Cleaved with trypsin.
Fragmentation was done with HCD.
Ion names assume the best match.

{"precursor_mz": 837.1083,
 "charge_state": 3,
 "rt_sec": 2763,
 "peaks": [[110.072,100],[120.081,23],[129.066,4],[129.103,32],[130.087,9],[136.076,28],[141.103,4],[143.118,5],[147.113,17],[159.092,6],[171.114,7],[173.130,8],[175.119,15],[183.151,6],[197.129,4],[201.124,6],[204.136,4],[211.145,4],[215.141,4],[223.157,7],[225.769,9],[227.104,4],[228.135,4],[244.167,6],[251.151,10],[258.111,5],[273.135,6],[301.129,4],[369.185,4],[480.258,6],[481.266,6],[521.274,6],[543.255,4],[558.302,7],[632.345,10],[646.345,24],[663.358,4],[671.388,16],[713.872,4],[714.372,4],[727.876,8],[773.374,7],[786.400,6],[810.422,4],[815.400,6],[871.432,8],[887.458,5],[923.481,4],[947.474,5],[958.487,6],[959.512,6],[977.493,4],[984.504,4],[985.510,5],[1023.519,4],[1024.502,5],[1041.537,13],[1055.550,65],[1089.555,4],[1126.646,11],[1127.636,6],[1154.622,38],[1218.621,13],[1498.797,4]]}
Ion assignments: H immonium (110.072), Y immonium (136.076), internal IG-CO (143.118), internal IG (171.114), y1 (175.119), internal IP-CO (183.151), internal IP (211.145), internal LH-CO (223.157), internal EP (227.104), internal LH (251.151), internal HY-CO (273.135), internal HY (301.129), b3 (369.185), b9^2 (521.274), y5 (558.302), b11^2 (646.345), y6 (671.388), y19^3 (714.372), b12^2 (727.876), b7 (871.432), y8 (887.458), y9 (958.487), b8 (984.504), b8 M+1 (985.510), b9-H2O (1023.519), b9-NH3 (1024.502), b9 (1041.537), y10 (1055.550), b10 (1154.622), y11 (1218.621)
Best candidate: RPDLEPYIGLHYPATDIPQASR
Certainty: good
Other possibilities: none in contention
Mods: none
Molecular formula: C113H173N31O34
Observed mass: 2508.303 Da
Order taken from the database: R1-D3, L4-Y7, T15-D16, P18-S21